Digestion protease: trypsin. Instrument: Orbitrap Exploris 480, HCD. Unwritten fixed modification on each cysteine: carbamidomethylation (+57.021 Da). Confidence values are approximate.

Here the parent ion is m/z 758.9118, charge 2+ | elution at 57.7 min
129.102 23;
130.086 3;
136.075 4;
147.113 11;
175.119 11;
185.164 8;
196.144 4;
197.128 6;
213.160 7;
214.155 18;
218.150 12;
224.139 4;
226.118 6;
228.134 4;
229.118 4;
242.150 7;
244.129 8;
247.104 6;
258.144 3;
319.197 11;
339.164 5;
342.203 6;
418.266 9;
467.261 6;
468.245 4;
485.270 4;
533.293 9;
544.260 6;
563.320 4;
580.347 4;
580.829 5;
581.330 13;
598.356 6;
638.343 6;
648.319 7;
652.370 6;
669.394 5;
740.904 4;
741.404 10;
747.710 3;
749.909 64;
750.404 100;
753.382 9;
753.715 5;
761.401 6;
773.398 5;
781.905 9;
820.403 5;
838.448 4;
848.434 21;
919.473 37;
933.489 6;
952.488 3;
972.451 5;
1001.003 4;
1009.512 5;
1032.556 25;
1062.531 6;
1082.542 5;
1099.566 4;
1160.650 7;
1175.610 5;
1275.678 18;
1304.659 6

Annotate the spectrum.
129.102 y1-H2O
130.086 y1-NH3
147.113 y1
214.155 a2
218.150 y2
224.139 b2-H2O
229.118 internal-ID
242.150 b2
244.129 internal-DK
319.197 y3
339.164 b3-H2O
418.266 y4
467.261 b4-H2O
468.245 b4-NH3
485.270 b4
533.293 y5
580.347 b5-H2O
580.829 y11++
581.330 b5-NH3
598.356 b5
638.343 y12++
648.319 y6
652.370 b6-NH3
669.394 b6
749.909 precursor-H2O++
750.404 precursor-NH3++
761.401 y7
848.434 y8
919.473 y9
1032.556 y10
1082.542 b10-NH3
1099.566 b10
1160.650 y11
1275.678 y12

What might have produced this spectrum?
QIDKLASLDDVTAK
Estimated confidence: high, 99%